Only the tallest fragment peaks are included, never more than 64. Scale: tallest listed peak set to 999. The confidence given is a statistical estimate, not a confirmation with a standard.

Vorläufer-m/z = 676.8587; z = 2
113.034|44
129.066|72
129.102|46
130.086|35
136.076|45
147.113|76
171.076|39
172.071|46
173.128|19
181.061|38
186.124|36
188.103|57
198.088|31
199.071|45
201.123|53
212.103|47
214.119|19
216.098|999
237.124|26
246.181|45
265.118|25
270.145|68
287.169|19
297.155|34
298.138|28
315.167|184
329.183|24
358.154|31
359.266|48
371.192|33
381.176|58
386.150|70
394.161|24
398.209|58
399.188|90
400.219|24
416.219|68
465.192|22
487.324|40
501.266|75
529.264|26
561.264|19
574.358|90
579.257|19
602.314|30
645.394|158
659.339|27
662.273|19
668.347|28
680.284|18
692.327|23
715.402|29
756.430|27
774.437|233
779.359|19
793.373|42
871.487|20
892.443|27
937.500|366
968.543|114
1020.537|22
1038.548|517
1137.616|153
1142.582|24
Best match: TNVTYEASQLVK [0.99]
PTMs: none; Calculated mass: 1351.6983 Da; Matched intensity: 76%; Bonds covered: 10 of 11; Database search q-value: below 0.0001; From protein: Peptidase M16 domain protein (Celly_2535, F0RIK8); Protein positions: 824-835; Measured neutral mass: 1351.703 Da; Order taken from the database: T1-N2
Fragment ions: 216.098 (b2), 1038.548 (y9), 937.500 (y8), 774.437 (y7), 315.167 (b3), 645.394 (y6), 1137.616 (y10), 574.358 (y5), 399.188 (b4-17), 147.113 (y1), 188.103 (a2), 201.123 (int VT), 359.266 (y3), 129.102 (y1-18), 136.076 (imm. Y), 199.071 (b2-17), 246.181 (y2), 487.324 (y4), 186.124 (int NV-28), 130.086 (y1-17), 297.155 (b3-18), 198.088 (b2-18), 298.138 (b3-17), 668.347 (precursor-17^2), 756.430 (y7-18), 237.124 (int TY-28), 265.118 (int TY), 400.219 (int ASQL), 394.161 (int TYE), 329.183 (int SQL), 1020.537 (y9-18), 561.264 (b5-18), 779.359 (b7), 173.128 (int VT-28), 214.119 (int NV), 287.169 (a3)

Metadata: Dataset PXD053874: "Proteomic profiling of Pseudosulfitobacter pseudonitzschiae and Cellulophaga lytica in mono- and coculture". The study covers Cellulophaga lytica and Pseudosulfitobacter pseudonitzschiae. Sample conditions: material: cells from agar colonies; medium: RMAR agar (1.2% agar). Digestion: trypsin. Peptides were fragmented with HCD and the spectra were recorded on Orbitrap Exploris 480.